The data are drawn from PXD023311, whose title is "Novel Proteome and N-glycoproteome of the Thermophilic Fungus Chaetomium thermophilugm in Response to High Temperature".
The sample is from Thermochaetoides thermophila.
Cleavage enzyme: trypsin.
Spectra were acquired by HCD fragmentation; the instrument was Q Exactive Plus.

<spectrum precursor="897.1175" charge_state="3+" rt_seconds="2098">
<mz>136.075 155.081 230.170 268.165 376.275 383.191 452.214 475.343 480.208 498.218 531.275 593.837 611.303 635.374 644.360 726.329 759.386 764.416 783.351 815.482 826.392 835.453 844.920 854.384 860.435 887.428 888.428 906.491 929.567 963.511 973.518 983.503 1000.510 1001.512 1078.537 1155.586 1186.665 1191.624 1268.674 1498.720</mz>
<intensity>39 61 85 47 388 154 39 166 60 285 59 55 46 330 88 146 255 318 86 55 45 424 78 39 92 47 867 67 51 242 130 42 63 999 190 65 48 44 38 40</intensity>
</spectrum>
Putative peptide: (+229.16)-DWIDEIPGLDDLDGAAEC(+57.02)VK(+229.16)
Estimated confidence: 0.99
Mods: a TMT 6/10/11-plex tag on the N-terminus, carbamidomethylation on C18 and a TMT 6/10/11-plex tag on K20
Molecular formula: C112[13C]8H187N25[15N]2O40S
Calculated mass: 2688.3358 Da
Precursor error: -1.9 ppm
Explained intensity: 88%
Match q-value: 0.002
Protein match: Infection structure specific protein (CTHT_0035400, G0S6S2)
Organism: Chaetomium thermophilum
Observed mass: 2688.331 Da
Identified fragments:
b6 1001.51
b5 888.43
y5 835.45
y1 376.28
y3 635.37
y4 764.42
int. PGLDD 498.22
b4 759.39
y7 963.51
y8 1078.54
y2 475.34
int. PGLD 383.19
a6 973.52
a5 860.44
b3 644.36
cleaved tag 230.17
y14(2+) 844.92
y6 906.49
b8 1155.59
int. PG 155.08
b2 531.28
int. IPG 268.17
int. PGLDDL 611.30
y9 1191.62
b6-H2O 983.50
b11 1498.72
b9 1268.67